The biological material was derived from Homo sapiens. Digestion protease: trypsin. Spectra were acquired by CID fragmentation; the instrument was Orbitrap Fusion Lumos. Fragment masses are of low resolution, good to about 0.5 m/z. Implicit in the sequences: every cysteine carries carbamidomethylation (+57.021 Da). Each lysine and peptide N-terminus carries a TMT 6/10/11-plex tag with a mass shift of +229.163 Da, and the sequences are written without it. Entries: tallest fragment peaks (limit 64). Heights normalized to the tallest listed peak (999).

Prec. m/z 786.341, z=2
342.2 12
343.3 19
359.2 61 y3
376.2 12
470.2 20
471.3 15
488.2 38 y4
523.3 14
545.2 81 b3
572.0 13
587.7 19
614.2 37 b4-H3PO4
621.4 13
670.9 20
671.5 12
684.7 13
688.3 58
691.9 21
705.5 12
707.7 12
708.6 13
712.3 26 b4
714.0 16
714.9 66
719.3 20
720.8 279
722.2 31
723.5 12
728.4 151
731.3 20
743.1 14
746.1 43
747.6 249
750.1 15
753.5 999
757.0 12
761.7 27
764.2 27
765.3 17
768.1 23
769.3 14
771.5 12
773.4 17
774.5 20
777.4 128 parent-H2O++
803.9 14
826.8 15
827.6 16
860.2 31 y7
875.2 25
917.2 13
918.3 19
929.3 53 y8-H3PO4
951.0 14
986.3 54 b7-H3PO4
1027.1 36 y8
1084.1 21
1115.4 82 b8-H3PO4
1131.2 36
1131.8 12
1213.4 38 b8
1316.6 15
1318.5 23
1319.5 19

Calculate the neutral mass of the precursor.
Neutral mass = 2 × (m/z − 1.00728) = 1570.667 Da.

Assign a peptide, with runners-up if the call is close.
LSDS(+79.97)ENEEPSR (prob. 99%)

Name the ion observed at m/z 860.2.
The peak at m/z 860.2 belongs to y7, i.e. the last 7 residues (ENEEPSR), charge 1+.